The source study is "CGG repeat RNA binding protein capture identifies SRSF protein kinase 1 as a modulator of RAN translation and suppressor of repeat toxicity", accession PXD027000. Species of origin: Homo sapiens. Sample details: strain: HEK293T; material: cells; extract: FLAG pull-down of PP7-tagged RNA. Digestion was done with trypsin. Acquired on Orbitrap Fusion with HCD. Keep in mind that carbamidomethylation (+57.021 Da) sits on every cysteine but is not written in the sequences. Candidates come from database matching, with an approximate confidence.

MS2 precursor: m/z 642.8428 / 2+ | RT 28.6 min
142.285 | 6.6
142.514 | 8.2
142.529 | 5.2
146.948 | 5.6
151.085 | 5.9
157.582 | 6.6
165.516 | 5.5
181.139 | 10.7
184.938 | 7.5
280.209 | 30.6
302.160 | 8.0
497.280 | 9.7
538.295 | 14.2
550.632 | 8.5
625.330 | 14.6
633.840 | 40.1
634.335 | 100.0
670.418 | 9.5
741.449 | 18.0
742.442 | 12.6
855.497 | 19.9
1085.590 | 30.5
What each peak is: prec-NH3²⁺ at 634.335; prec-H2O²⁺ at 633.840; y2 at 280.209; y9 at 1085.590; y7 at 855.497; y6 at 741.449; y4 at 538.295; y1 at 181.139; y5 at 670.418
Peptide call: QATENAK[Label:2H(4)]EEVR[Label:13C(6)]
Certainty: near certain
Mods: a SILAC label on K7 and a heavy SILAC label on R11 | Calculated monoisotopic mass: 1283.6715 Da | Error: -0.3 ppm | Backbone bonds with an ion: 7 of 10 | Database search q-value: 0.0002 | Protein match: Elongation factor 1-gamma (EEF1G, P26641) | Position in protein: 126-136 | Protein's organism: Homo sapiens | Neutral mass: 1283.671 Da